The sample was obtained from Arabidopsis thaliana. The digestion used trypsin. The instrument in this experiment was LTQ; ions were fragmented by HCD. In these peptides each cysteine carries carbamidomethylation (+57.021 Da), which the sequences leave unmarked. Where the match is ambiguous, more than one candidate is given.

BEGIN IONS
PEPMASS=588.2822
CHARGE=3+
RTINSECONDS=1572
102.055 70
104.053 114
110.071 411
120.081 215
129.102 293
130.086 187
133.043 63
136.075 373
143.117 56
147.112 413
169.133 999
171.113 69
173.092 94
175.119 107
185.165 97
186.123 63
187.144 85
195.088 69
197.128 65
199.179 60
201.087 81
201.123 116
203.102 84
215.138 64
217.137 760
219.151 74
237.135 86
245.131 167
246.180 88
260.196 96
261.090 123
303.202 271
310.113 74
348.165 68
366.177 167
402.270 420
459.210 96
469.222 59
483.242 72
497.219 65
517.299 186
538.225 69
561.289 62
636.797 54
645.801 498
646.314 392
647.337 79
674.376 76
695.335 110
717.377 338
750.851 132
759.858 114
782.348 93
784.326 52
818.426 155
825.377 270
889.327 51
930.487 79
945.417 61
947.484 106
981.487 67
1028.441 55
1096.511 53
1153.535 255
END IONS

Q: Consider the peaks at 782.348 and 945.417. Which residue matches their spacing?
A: The interval measures 163.069 and matches tyrosine (Y), residue mass 163.063.

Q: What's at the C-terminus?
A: Lysine, written K.

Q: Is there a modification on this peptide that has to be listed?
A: Modifications to report: none.

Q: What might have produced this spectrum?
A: LMEVHGDYTAEDVGVK (confident, 99%)

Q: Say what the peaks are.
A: 147.112 y1 | 246.180 y2 | 303.202 y3 | 402.270 y4 | 517.299 y5 | 717.377 y7 | 818.426 y8 | 981.487 y9 | 1096.511 y10 | 1153.535 y11 | 645.801 y12^2 | 695.335 y13^2 | 759.858 y14^2 | 825.377 y15^2 | 245.131 b2 | 782.348 b7 | 945.417 b8 | 129.102 y1-18 | 130.086 y1-17 | 636.797 y12-18^2 | 750.851 y14-18^2 | 1028.441 b9-18 | 217.137 a2 | 173.092 internal TA | 195.088 internal HG | 201.087 internal AE | 237.135 internal VH | 261.090 internal ME | 310.113 internal HGD | 348.165 internal EVH-18 | 366.177 internal EVH | 497.219 internal MEVH | 102.055 imm(E) | 104.053 imm(M) | 110.071 imm(H) | 136.075 imm(Y)

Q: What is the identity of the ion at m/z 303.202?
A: m/z 303.202, ion y3, the last 3 residues (GVK), charge 1+.

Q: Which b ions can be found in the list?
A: b2, b7 and b8.

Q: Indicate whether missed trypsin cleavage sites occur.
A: It has none.

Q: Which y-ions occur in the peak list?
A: y1, y2, y3, y4, y5, y7, y8, y9, y10, y11, y12, y13, y14 and y15.